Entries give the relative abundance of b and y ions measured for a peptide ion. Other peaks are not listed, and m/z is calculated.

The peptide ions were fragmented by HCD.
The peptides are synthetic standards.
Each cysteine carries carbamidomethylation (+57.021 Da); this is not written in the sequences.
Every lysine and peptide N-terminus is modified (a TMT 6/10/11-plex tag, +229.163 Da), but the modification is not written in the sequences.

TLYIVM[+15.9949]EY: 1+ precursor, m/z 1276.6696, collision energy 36
<pre>
  331.218 (28) b1+
  444.302 (52) b2+
  607.365 (100) b3+
  720.449 (47) b4+
  819.518 (19) b5+
</pre>

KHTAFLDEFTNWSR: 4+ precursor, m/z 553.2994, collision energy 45
<pre>
  175.119 (40) y1+
  242.167 (3) b2+++
  262.151 (25) y2+
  275.850 (9) b3+++
  294.218 (9) b1++
  299.529 (2) b4+++
  362.747 (48) b2++
  413.271 (68) b3++
  424.589 (1) b7+++
  448.230 (23) y3+
  448.790 (100) b4++
  522.324 (51) b5++
  562.273 (34) y4+
  578.866 (11) b6++
  587.428 (11) b1+
  636.379 (73) b7++
  663.321 (43) y5+
  700.901 (8) b8++
  724.487 (3) b2+
  810.389 (12) y6+
  825.535 (2) b3+
  896.572 (3) b4+
  939.432 (4) y7+
  1043.640 (3) b5+
  1054.459 (4) y8+
</pre>

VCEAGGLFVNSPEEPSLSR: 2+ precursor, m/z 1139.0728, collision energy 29
<pre>
  175.119 (17) y1+
  262.151 (6) y2+
  329.239 (48) b1+
  375.235 (4) y3+
  462.267 (2) y4+
  489.269 (18) b2+
  559.320 (100) y5+
  618.312 (40) b3+
  688.362 (37) y6+
  689.349 (41) b4+
  746.370 (17) b5+
  803.392 (23) b6+
  817.405 (2) y7+
  914.458 (41) y8+
  916.476 (49) b7+
  1001.490 (27) y9+
  1063.544 (46) b8+
  1115.533 (39) y10+
  1162.613 (45) b9+
  1214.601 (28) y11+
  1276.656 (35) b10+
  1361.670 (31) y12+
  1363.688 (35) b11+
  1474.754 (8) y13+
  1531.775 (14) y14+
  1588.797 (33) y15+
  1589.783 (31) b13+
  1659.834 (27) y16+
  1718.826 (33) b14+
  1788.876 (10) y17+
  1902.911 (2) b16+
  1948.907 (28) y18+
</pre>

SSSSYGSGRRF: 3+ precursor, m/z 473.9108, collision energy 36
<pre>
  166.086 (1) y1+
  268.159 (2) y4++
  311.675 (2) y5++
  317.202 (6) b1+
  322.187 (5) y2+
  340.185 (2) y6++
  404.234 (15) b2+
  421.717 (3) y7++
  465.233 (3) y8++
  491.266 (39) b3+
  508.749 (4) y9++
  549.773 (11) b9++
  552.265 (11) y10++
  578.298 (100) b4+
  679.363 (5) y6+
  741.362 (5) b5+
  798.383 (7) b6+
  842.427 (2) y7+
  929.459 (2) y8+
  1103.523 (1) y10+
</pre>

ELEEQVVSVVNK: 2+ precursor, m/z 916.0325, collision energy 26
<pre>
  359.213 (57) b1+
  376.276 (53) y1+
  472.297 (35) b2+
  490.319 (77) y2+
  589.387 (72) y3+
  601.339 (61) b3+
  688.456 (27) y4+
  730.382 (56) b4+
  775.488 (100) y5+
  858.441 (65) b5+
  874.556 (94) y6+
  957.509 (86) b6+
  973.624 (37) y7+
  1056.578 (78) b7+
  1101.683 (36) y8+
  1143.609 (30) b8+
  1230.725 (36) y9+
  1242.678 (15) b9+
  1341.746 (30) b10+
  1359.768 (21) y10+
  1455.789 (16) b11+
  1472.852 (23) y11+
</pre>

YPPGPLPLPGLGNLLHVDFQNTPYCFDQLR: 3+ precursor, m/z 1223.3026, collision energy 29
<pre>
  175.119 (13) y1+
  288.203 (3) y2+
  393.234 (100) b1+
  416.262 (35) y3+
  490.286 (13) b2+
  531.289 (5) y4+
  644.361 (7) b4+
  678.357 (6) y5+
  838.388 (7) y6+
  854.497 (37) b6+
  933.546 (29) b16++
  970.441 (22) y15++
  983.080 (21) b17++
  1001.451 (3) y7+
  1026.983 (6) y16++
  1040.593 (18) b18++
  1064.634 (55) b8+
  1083.526 (3) y17++
  1098.504 (48) y8+
  1114.127 (7) b19++
  1169.058 (3) y19++
  1178.157 (7) b20++
  1199.551 (15) y9+
  1225.600 (2) y20++
  1235.178 (6) b21++
  1285.702 (8) b22++
  1302.637 (12) y22++
  1313.594 (18) y10+
  1331.792 (5) b11+
  1388.814 (3) b12+
  1407.705 (6) y24++
  1441.653 (13) y11+
  1502.857 (5) b13+
  1541.284 (4) y27++
  1588.721 (19) y12+
  1615.941 (7) b14+
  1626.823 (3) b27++
  1638.337 (21) y29++
  1703.748 (35) y13+
  1729.025 (15) b15+
  1802.817 (18) y14+
  1939.876 (13) y15+
</pre>